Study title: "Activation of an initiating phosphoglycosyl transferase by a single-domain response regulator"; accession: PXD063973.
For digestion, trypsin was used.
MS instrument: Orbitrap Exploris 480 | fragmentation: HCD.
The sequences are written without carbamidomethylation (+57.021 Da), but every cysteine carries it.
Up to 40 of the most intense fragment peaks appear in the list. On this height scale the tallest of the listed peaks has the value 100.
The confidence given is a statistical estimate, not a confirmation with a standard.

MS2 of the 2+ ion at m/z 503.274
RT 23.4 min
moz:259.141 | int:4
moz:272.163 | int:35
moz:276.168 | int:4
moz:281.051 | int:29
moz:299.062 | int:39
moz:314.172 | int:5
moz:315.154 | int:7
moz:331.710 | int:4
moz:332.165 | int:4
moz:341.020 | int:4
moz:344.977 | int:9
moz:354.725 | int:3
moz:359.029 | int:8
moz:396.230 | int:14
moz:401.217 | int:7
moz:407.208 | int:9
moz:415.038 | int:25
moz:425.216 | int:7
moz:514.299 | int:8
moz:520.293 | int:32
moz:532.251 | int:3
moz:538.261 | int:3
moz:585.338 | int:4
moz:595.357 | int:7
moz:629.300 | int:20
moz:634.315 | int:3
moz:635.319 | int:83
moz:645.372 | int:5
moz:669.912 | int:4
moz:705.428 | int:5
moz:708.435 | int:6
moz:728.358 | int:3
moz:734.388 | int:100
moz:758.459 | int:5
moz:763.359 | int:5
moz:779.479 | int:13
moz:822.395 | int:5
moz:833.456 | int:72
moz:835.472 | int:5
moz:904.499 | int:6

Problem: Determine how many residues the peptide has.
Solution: 9 residues long.

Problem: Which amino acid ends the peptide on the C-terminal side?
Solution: Arginine (R).

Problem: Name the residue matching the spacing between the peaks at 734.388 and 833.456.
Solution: With a residue mass of 99.068, valine (V) matches the gap of 99.068.

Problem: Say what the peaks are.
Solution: 276.168: y2 | 407.208: y3 | 520.293: y4 | 635.319: y5 | 734.388: y6 | 833.456: y7 | 904.499: y8 | 272.163: b3 | 259.141: y2-17 | 314.172: int VVD

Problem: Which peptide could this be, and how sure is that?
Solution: TAVVDLMTR, 0.99

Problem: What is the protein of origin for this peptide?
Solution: Glycerol-3-phosphate dehydrogenase [NAD(P)+] (gpsA, Q1DCL2), residues 318 to 326.